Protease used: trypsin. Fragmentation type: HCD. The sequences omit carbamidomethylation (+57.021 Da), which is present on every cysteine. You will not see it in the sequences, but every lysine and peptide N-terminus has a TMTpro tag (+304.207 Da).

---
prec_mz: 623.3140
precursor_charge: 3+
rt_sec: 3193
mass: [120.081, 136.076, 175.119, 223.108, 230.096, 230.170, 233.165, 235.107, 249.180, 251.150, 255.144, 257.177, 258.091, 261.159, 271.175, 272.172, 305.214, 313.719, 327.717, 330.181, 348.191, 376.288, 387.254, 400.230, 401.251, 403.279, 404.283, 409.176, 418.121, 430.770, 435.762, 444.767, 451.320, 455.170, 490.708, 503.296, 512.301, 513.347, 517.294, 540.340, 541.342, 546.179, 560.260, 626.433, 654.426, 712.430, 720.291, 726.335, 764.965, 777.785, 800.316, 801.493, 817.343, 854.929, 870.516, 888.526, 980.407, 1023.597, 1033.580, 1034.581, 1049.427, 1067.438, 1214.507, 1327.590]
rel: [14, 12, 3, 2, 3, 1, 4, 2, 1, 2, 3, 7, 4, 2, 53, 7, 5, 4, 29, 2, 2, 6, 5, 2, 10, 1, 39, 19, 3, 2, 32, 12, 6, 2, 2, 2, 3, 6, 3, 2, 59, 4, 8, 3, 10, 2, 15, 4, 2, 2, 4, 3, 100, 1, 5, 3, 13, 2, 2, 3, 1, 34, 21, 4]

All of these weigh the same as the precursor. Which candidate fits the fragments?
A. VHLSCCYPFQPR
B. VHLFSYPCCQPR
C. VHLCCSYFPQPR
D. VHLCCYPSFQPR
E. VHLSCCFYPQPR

B = VHLFSYPCCQPR.

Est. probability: 0.99
Fragment matches: 175.119 y1; 272.172 y2; 400.230 y3; 560.260 y4; 720.291 y5; 817.343 y6; 409.176 y6^2; 980.407 y7; 490.708 y7^2; 1067.438 y8; 1214.507 y9; 1327.590 y10; 404.283 b1; 541.342 b2; 271.175 b2^2; 654.426 b3; 327.717 b3^2; 801.493 b4; 401.251 b4^2; 888.526 b5; 444.767 b5^2; 255.144 y2-NH3; 800.316 y6-NH3; 1049.427 y8-H2O; 870.516 b5-H2O; 435.762 b5-H2O^2; 1033.580 b6-H2O; 517.294 b6-H2O^2; 376.288 a1; 513.347 a2; 626.433 a3; 230.096 int. PC-CO; 233.165 int. LF-CO; 235.107 int. FS; 251.150 int. HL; 258.091 int. PC; 261.159 int. LF; 330.181 int. LFS-H2O; 348.191 int. LFS; 418.121 int. PCC; 546.179 int. PCCQ; 120.081 F immonium; 136.076 Y immonium; 305.214 cleaved tag; 1034.581 b6-H2O+i